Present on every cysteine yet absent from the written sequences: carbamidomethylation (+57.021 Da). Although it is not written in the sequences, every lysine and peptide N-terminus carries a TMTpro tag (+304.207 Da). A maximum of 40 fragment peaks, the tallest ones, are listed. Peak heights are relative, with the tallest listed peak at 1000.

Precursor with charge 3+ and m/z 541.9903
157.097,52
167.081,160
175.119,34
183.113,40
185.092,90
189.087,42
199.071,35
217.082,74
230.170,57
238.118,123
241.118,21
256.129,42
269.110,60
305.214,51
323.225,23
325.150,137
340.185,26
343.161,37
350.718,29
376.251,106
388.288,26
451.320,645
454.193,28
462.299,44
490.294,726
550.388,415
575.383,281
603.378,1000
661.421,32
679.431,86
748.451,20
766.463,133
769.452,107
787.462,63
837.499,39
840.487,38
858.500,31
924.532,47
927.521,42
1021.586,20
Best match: ANIPSASEVK, secure, 99%
Chemical formula: C59[13C]14H124N14[15N]4O22; Precursor error: +0.1 ppm; Source protein: Titin (TTN, A0A9F5I8Y1); Residues: 32186-32195; Stretches of unproven order: none
Peak labels: b3 at 603.38 | b2 at 490.29 | y1 at 451.32 | y2 at 550.39 | a3 at 575.38 | int PS-H2O at 167.08 | y4 at 766.46 | int PSA-H2O at 238.12 | b5-H2O at 769.45 | b1 at 376.25 | int PS at 185.09 | y3 at 679.43 | int SE at 217.08 | b5 at 787.46 | int PS-CO at 157.10 | whole tag at 305.21 | y6 at 924.53 | a2 at 462.30 | int PSA at 256.13 | int SE-CO at 189.09 | b7-H2O at 927.52 | y5 at 837.50 | b6-H2O at 840.49 | int PSAS at 343.16 | int SE-H2O at 199.07 | y3-H2O at 661.42 | b6 at 858.50 | y4-H2O at 748.45 | y7 at 1021.59

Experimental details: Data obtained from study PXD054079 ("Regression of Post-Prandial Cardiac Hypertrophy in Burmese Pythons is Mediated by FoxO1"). Organism: Python bivittatus. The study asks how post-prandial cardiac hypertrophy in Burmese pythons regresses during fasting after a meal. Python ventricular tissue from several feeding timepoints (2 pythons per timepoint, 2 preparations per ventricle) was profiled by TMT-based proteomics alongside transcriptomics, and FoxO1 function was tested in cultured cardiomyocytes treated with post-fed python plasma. Conditions of this sample: material: heart ventricle tissue; mixed: pooled feeding timepoints (TMT multiplex). Peptides were generated by digestion with trypsin. Source instrument: Q Exactive HF-X. Multiply charged fragments may be listed at their singly charged m/z, since the data were charge-deconvoluted.